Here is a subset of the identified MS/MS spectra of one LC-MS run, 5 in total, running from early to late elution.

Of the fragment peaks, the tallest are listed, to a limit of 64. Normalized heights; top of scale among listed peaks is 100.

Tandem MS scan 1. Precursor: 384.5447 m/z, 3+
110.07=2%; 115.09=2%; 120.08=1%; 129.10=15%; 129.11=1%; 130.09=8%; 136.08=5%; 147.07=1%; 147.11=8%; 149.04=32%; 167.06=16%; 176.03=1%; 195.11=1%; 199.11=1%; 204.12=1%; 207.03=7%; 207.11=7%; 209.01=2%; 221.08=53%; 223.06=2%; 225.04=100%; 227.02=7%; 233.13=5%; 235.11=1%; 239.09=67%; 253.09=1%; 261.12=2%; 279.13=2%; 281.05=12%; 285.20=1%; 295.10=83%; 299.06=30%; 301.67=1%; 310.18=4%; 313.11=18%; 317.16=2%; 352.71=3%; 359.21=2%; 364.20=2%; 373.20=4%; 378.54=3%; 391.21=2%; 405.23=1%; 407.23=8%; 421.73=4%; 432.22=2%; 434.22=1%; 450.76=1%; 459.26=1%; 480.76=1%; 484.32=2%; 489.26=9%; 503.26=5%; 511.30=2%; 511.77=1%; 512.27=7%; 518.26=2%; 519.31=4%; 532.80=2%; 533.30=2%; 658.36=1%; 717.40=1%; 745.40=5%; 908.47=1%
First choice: SFRKPEPYK
Certainty: very likely, 90%
Modified residues: none
Matched intensity: 17%
Backbone bonds with an ion: 7 of 8
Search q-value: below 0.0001
Peak annotations:
110.07=2% [unknown]; 115.09=2% [unknown]; 120.08=1% [immonium F]; 129.10=15% [y1-H2O]; 129.11=1% [immonium R]; 130.09=8% [y1-NH3]; 136.08=5% [immonium Y]; 147.07=1% [unknown]; 147.11=8% [y1]; 149.04=32% [unknown]; 167.06=16% [unknown]; 176.03=1% [unknown]; 195.11=1% [unknown]; 199.11=1% [unknown]; 204.12=1% [y3++]; 207.03=7% [unknown]; 207.11=7% [a2]; 209.01=2% [unknown]; 221.08=53% [unknown]; 223.06=2% [unknown]; 225.04=100% [unknown]; 227.02=7% [unknown]; 233.13=5% [unknown]; 235.11=1% [b2]; 239.09=67% [unknown]; 253.09=1% [unknown]; 261.12=2% [unknown]; 279.13=2% [unknown]; 281.05=12% [unknown]; 285.20=1% [unknown]; 295.10=83% [unknown]; 299.06=30% [unknown]; 301.67=1% [unknown]; 310.18=4% [y2]; 313.11=18% [unknown]; 317.16=2% [y5++]; 352.71=3% [unknown]; 359.21=2% [unknown]; 364.20=2% [b6-H2O++]; 373.20=4% [b6++]; 378.54=3% [p-H2O+++]; 391.21=2% [b3]; 405.23=1% [unknown]; 407.23=8% [y3]; 421.73=4% [b7++]; 432.22=2% [unknown]; 434.22=1% [unknown]; 450.76=1% [y7-NH3++]; 459.26=1% [y7++]; 480.76=1% [unknown]; 484.32=2% [unknown]; 489.26=9% [unknown]; 503.26=5% [b8++]; 511.30=2% [unknown]; 511.77=1% [unknown]; 512.27=7% [unknown]; 518.26=2% [y4-H2O]; 519.31=4% [b4]; 532.80=2% [y8++]; 533.30=2% [y8++ 13C]; 658.36=1% [unknown]; 717.40=1% [a6]; 745.40=5% [b6]; 908.47=1% [unknown]

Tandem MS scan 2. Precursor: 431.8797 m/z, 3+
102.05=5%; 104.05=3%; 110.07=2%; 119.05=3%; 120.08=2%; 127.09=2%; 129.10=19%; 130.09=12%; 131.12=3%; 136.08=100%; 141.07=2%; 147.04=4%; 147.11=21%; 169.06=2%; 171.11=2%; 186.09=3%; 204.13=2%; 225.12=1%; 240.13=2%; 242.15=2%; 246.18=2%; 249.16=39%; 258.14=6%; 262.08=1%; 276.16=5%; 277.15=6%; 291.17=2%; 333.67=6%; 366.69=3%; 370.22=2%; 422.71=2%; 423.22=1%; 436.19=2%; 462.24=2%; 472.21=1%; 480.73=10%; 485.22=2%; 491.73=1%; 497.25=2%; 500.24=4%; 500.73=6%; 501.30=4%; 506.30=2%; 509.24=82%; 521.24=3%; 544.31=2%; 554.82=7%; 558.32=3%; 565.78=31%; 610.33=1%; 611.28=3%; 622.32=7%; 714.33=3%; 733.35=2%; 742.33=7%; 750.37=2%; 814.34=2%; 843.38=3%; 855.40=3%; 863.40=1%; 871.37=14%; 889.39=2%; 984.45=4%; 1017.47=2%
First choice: YLGPARDNMEK
Certainty: near certain, 99%
Modified residues: none
Matched intensity: 72%
Backbone bonds with an ion: 7 of 10
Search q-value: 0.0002
Peak annotations:
102.05=5% [immonium E]; 104.05=3% [immonium M]; 110.07=2% [unknown]; 119.05=3% [unknown]; 120.08=2% [unknown]; 127.09=2% [unknown]; 129.10=19% [y1-H2O]; 130.09=12% [y1-NH3]; 131.12=3% [unknown]; 136.08=100% [immonium Y]; 141.07=2% [unknown]; 147.04=4% [unknown]; 147.11=21% [y1]; 169.06=2% [unknown]; 171.11=2% [int. LG]; 186.09=3% [unknown]; 204.13=2% [unknown]; 225.12=1% [unknown]; 240.13=2% [unknown]; 242.15=2% [unknown]; 246.18=2% [unknown]; 249.16=39% [a2]; 258.14=6% [y2-H2O]; 262.08=1% [unknown]; 276.16=5% [y2]; 277.15=6% [b2]; 291.17=2% [unknown]; 333.67=6% [unknown]; 366.69=3% [unknown]; 370.22=2% [unknown]; 422.71=2% [unknown]; 423.22=1% [unknown]; 436.19=2% [unknown]; 462.24=2% [unknown]; 472.21=1% [y8-NH3++]; 480.73=10% [y8++]; 485.22=2% [unknown]; 491.73=1% [unknown]; 497.25=2% [unknown]; 500.24=4% [y9-H2O++]; 500.73=6% [unknown]; 501.30=4% [unknown]; 506.30=2% [unknown]; 509.24=82% [y9++]; 521.24=3% [y4]; 544.31=2% [unknown]; 554.82=7% [unknown]; 558.32=3% [unknown]; 565.78=31% [y10++]; 610.33=1% [unknown]; 611.28=3% [unknown]; 622.32=7% [unknown]; 714.33=3% [unknown]; 733.35=2% [unknown]; 742.33=7% [unknown]; 750.37=2% [unknown]; 814.34=2% [unknown]; 843.38=3% [unknown]; 855.40=3% [unknown]; 863.40=1% [y7]; 871.37=14% [unknown]; 889.39=2% [unknown]; 984.45=4% [unknown]; 1017.47=2% [y9]

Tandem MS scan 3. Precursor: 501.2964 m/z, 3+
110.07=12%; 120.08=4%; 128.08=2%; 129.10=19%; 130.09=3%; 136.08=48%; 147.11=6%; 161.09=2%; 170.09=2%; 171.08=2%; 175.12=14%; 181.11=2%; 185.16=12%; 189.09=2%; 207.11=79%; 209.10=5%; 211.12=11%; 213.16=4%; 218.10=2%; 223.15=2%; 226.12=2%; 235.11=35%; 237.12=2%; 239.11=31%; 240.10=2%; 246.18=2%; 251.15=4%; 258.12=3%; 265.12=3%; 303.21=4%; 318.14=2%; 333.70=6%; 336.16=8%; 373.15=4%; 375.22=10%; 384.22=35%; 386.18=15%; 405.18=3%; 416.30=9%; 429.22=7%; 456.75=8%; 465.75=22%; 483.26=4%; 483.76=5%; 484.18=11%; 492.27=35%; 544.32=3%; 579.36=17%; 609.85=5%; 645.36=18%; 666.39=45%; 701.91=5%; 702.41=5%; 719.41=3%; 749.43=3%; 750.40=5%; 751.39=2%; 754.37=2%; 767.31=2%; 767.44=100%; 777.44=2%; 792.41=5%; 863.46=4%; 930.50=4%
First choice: VLAMNESGKKVVVK
Certainty: very likely, 90%
Modified residues: none
Matched intensity: 11%
Backbone bonds with an ion: 6 of 13
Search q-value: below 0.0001
Peak annotations:
110.07=12% [unknown]; 120.08=4% [unknown]; 128.08=2% [unknown]; 129.10=19% [y1-H2O]; 130.09=3% [y1-NH3]; 136.08=48% [unknown]; 147.11=6% [y1]; 161.09=2% [unknown]; 170.09=2% [unknown]; 171.08=2% [unknown]; 175.12=14% [unknown]; 181.11=2% [unknown]; 185.16=12% [a2]; 189.09=2% [unknown]; 207.11=79% [unknown]; 209.10=5% [unknown]; 211.12=11% [unknown]; 213.16=4% [b2]; 218.10=2% [unknown]; 223.15=2% [unknown]; 226.12=2% [unknown]; 235.11=35% [unknown]; 237.12=2% [unknown]; 239.11=31% [unknown]; 240.10=2% [unknown]; 246.18=2% [y2]; 251.15=4% [unknown]; 258.12=3% [unknown]; 265.12=3% [unknown]; 303.21=4% [unknown]; 318.14=2% [unknown]; 333.70=6% [unknown]; 336.16=8% [unknown]; 373.15=4% [unknown]; 375.22=10% [unknown]; 384.22=35% [unknown]; 386.18=15% [unknown]; 405.18=3% [unknown]; 416.30=9% [unknown]; 429.22=7% [unknown]; 456.75=8% [unknown]; 465.75=22% [unknown]; 483.26=4% [unknown]; 483.76=5% [unknown]; 484.18=11% [unknown]; 492.27=35% [unknown]; 544.32=3% [y10++]; 579.36=17% [unknown]; 609.85=5% [y11++]; 645.36=18% [y12++]; 666.39=45% [unknown]; 701.91=5% [y13++]; 702.41=5% [y13++ 13C]; 719.41=3% [unknown]; 749.43=3% [unknown]; 750.40=5% [unknown]; 751.39=2% [unknown]; 754.37=2% [unknown]; 767.31=2% [unknown]; 767.44=100% [unknown]; 777.44=2% [unknown]; 792.41=5% [unknown]; 863.46=4% [unknown]; 930.50=4% [unknown]
Probably mixed in: AYTSYLKR (2+), giving y1 175.12, b2 235.11, y2 303.21, b3 336.16, y3 416.30, y4 579.36, y5 666.39, y6 767.44, y7 930.50

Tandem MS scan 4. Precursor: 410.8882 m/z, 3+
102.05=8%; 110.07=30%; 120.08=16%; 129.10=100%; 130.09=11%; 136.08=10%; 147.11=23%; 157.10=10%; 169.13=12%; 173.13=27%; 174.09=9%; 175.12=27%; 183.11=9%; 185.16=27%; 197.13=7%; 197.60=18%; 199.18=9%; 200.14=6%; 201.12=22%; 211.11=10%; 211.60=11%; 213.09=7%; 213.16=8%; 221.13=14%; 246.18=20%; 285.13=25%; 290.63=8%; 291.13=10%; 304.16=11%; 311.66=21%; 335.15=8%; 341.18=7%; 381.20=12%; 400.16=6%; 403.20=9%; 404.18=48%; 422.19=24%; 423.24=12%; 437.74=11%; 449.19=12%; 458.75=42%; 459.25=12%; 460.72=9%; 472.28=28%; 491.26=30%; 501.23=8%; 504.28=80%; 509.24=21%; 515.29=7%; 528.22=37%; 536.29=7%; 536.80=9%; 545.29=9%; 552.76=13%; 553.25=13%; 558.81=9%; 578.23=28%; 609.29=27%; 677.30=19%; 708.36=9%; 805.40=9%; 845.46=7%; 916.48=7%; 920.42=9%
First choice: NSLANMKPEVK
Certainty: very likely, 90%
Modified residues: none
Matched intensity: 24%
Backbone bonds with an ion: 7 of 10
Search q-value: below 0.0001
Peak annotations:
102.05=8% [immonium E]; 110.07=30% [unknown]; 120.08=16% [unknown]; 129.10=100% [y1-H2O]; 130.09=11% [y1-NH3]; 136.08=10% [unknown]; 147.11=23% [y1]; 157.10=10% [unknown]; 169.13=12% [unknown]; 173.13=27% [unknown]; 174.09=9% [a2]; 175.12=27% [unknown]; 183.11=9% [unknown]; 185.16=27% [unknown]; 197.13=7% [unknown]; 197.60=18% [unknown]; 199.18=9% [unknown]; 200.14=6% [unknown]; 201.12=22% [unknown]; 211.11=10% [unknown]; 211.60=11% [unknown]; 213.09=7% [unknown]; 213.16=8% [unknown]; 221.13=14% [unknown]; 246.18=20% [y2]; 285.13=25% [unknown]; 290.63=8% [unknown]; 291.13=10% [unknown]; 304.16=11% [unknown]; 311.66=21% [unknown]; 335.15=8% [unknown]; 341.18=7% [unknown]; 381.20=12% [unknown]; 400.16=6% [unknown]; 403.20=9% [unknown]; 404.18=48% [unknown]; 422.19=24% [unknown]; 423.24=12% [unknown]; 437.74=11% [unknown]; 449.19=12% [unknown]; 458.75=42% [y8++]; 459.25=12% [unknown]; 460.72=9% [unknown]; 472.28=28% [y4]; 491.26=30% [unknown]; 501.23=8% [unknown]; 504.28=80% [unknown]; 509.24=21% [unknown]; 515.29=7% [y9++]; 528.22=37% [unknown]; 536.29=7% [unknown]; 536.80=9% [unknown]; 545.29=9% [unknown]; 552.76=13% [unknown]; 553.25=13% [unknown]; 558.81=9% [y10++]; 578.23=28% [unknown]; 609.29=27% [unknown]; 677.30=19% [unknown]; 708.36=9% [unknown]; 805.40=9% [unknown]; 845.46=7% [y7]; 916.48=7% [unknown]; 920.42=9% [unknown]
Probably mixed in: HFHISPDKVENC[Carbamidomethyl]R (4+), giving y1 175.12, b2 285.13, y2 335.15, b3 422.19, y3 449.19, y4 578.23, y5 677.30, y6 805.40

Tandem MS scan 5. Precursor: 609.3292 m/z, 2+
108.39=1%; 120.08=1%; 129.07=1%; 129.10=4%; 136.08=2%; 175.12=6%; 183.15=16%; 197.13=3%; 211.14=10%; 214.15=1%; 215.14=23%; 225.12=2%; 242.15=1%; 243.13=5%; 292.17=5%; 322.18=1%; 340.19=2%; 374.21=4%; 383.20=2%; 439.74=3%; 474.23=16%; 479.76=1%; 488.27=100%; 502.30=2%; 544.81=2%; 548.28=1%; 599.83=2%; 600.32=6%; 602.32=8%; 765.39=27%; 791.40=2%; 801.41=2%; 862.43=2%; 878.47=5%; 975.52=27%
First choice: EIPIYKPSDR
Certainty: near certain, 99%
Modified residues: none
Matched intensity: 92%
Backbone bonds with an ion: 7 of 9
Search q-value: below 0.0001
Peak annotations:
108.39=1% [unknown]; 120.08=1% [unknown]; 129.07=1% [unknown]; 129.10=4% [unknown]; 136.08=2% [immonium Y]; 175.12=6% [y1]; 183.15=16% [int. IP-CO]; 197.13=3% [unknown]; 211.14=10% [int. IP]; 214.15=1% [unknown]; 215.14=23% [a2]; 225.12=2% [b2-H2O]; 242.15=1% [unknown]; 243.13=5% [b2]; 292.17=5% [int. YK]; 322.18=1% [b3-H2O]; 340.19=2% [b3]; 374.21=4% [int. PIY]; 383.20=2% [y6++]; 439.74=3% [y7++]; 474.23=16% [y4]; 479.76=1% [unknown]; 488.27=100% [y8++]; 502.30=2% [int. PIYK]; 544.81=2% [y9++]; 548.28=1% [unknown]; 599.83=2% [unknown]; 600.32=6% [p-H2O++]; 602.32=8% [y5]; 765.39=27% [y6]; 791.40=2% [unknown]; 801.41=2% [unknown]; 862.43=2% [unknown]; 878.47=5% [y7]; 975.52=27% [y8]

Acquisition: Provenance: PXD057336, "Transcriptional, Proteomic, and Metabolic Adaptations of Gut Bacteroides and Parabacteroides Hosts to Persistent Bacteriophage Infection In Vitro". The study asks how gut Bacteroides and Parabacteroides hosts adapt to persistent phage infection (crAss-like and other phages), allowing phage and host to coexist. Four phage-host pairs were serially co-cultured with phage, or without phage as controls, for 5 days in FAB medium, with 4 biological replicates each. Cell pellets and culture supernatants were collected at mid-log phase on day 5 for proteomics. Enzyme: trypsin. Acquired on Orbitrap Exploris 480 with HCD.